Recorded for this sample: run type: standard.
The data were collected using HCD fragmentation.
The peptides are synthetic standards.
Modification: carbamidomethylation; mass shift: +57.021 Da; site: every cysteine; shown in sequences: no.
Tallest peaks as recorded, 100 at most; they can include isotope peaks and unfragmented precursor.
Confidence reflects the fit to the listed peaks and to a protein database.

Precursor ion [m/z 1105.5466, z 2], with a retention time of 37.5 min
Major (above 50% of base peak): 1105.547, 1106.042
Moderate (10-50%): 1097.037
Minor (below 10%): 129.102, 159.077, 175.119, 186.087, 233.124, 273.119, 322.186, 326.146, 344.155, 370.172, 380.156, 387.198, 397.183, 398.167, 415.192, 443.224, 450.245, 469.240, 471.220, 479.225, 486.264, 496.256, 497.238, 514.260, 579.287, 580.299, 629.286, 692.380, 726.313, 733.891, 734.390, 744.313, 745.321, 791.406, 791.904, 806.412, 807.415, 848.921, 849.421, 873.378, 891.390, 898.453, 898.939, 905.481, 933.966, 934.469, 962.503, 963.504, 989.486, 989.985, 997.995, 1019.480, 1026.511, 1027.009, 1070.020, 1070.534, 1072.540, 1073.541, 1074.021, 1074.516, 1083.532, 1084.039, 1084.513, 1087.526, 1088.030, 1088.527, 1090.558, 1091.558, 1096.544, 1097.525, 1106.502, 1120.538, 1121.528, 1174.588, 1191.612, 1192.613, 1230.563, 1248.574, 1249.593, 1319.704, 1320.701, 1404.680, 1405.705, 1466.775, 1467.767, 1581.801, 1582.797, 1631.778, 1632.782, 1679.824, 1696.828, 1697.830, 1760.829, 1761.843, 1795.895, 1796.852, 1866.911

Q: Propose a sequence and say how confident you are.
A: ASGQAVDDFKTQGVNIEQFR (firm)

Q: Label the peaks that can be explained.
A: b2 159.077 | y1 175.119 | int(GQ) 186.087 | int(SGQ) 273.119 | y2 322.186 | b4-H2O 326.146 | b4 344.155 | a5 387.198 | b5-H2O 397.183 | b5-NH3 398.167 | b5 415.192 | y3 450.245 | a6 486.264 | b6-H2O 496.256 | b6-NH3 497.238 | b6 514.260 | y4 579.287 | b7 629.286 | y5 692.380 | b8-H2O 726.313 | y12²⁺ 733.891 | y12²⁺ iso1 734.390 | b8 744.313 | b8 iso1 745.321 | y13²⁺ 791.406 | y13²⁺ iso1 791.904 | y6 806.412 | y6 iso1 807.415 | y14²⁺ 848.921 | y14²⁺ iso1 849.421 | b9-H2O 873.378 | b9 891.390 | y15²⁺ 898.453 | y7 905.481 | y16²⁺ 933.966 | y16²⁺ iso1 934.469 | y8 962.503 | y8 iso1 963.504 | y17-NH3²⁺ 989.486 | y17-NH3²⁺ iso1 989.985 | y17²⁺ 997.995 | b10 1019.480 | y18²⁺ 1026.511 | y18²⁺ iso1 1027.009 | y19²⁺ 1070.020 | y9-H2O 1072.540 | y9-NH3 1073.541 | y9 1090.558 | y9 iso1 1091.558 | precursor-H2O²⁺ 1096.544 | precursor-NH3²⁺ 1097.037 | precursor²⁺ 1105.547 | precursor²⁺ iso1 1106.042 | b11 1120.538 | y10-NH3 1174.588 | y10 1191.612 | y10 iso1 1192.613 | b12-H2O 1230.563 | b12 1248.574 | y11 1319.704 | y11 iso1 1320.701 | b14 1404.680 | y12 1466.775 | y12 iso1 1467.767 | y13 1581.801 | y13 iso1 1582.797 | b16 1631.778 | b16 iso1 1632.782 | y14-NH3 1679.824 | y14 1696.828 | y14 iso1 1697.830 | b17 1760.829 | b17 iso1 1761.843 | y15 1795.895 | y16 1866.911